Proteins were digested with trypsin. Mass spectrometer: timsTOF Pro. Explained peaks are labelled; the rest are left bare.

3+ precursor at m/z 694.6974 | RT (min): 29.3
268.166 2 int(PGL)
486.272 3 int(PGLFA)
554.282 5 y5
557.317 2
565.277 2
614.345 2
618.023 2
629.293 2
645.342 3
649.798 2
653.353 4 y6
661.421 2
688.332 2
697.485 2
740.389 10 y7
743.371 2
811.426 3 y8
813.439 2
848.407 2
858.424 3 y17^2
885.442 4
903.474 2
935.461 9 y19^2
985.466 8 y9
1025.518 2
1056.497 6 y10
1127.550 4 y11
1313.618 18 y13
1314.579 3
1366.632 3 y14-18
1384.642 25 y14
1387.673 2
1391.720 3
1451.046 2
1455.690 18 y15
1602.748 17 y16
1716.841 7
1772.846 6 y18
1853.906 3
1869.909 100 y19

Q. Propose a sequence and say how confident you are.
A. IVPGLFAAGEAAC[Propionamide]ASVHGANR
Reliability: 90%